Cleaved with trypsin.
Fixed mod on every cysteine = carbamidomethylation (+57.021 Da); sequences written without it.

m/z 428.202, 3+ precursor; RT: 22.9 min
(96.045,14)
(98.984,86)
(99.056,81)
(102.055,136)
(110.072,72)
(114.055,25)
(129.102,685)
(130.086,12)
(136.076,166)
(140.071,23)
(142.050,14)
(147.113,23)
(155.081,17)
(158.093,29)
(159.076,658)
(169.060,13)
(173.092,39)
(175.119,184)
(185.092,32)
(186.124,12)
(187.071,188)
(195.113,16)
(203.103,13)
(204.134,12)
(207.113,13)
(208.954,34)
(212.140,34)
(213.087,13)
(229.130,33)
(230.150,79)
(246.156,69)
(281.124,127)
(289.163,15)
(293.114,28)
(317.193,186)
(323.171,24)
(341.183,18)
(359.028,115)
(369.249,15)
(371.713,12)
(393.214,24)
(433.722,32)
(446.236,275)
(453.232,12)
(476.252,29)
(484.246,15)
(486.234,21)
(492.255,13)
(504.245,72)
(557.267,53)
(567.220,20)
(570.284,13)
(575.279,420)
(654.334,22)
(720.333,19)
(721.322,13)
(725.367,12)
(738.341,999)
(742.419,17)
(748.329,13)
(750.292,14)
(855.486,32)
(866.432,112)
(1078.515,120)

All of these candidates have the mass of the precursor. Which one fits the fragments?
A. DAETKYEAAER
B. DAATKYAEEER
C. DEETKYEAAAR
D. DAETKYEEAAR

D = DAETKYEEAAR.

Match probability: 99%
Assigned peaks: 175.119 [y1], 246.156 [y2], 317.193 [y3], 446.236 [y4], 575.279 [y5], 738.341 [y6], 866.432 [y7], 433.722 [y7 2+], 484.246 [y8 2+], 187.071 [b2], 158.093 [y1-NH3], 229.130 [y2-NH3], 557.267 [y5-H2O], 720.333 [y6-H2O], 721.322 [y6-NH3], 1078.515 [y9-H2O], 169.060 [b2-H2O], 159.076 [a2], 212.140 [int(TK-H2O)], 230.150 [int(TK)], 293.114 [int(YE)], 393.214 [int(TKY)], 102.055 [E immonium], 136.076 [Y immonium]